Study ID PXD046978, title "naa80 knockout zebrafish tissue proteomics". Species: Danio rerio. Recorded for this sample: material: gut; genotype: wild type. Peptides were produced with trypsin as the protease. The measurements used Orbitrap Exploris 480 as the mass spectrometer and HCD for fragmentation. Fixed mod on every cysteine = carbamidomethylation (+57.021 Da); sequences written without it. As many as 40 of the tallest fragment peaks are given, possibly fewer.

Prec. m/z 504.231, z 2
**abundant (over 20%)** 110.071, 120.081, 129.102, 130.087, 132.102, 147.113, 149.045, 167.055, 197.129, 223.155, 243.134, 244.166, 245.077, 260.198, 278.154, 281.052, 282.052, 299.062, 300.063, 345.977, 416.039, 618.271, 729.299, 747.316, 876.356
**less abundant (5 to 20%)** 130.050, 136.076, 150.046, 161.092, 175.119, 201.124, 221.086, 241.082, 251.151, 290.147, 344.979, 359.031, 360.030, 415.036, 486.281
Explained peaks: 132.102 (y1) | 243.134 (y2-H2O) | 618.271 (b6) | 729.299 (b7-H2O) | 747.316 (b7) | 876.356 (b8)
Proposed sequence: KGDSTEEEL, likely, 70%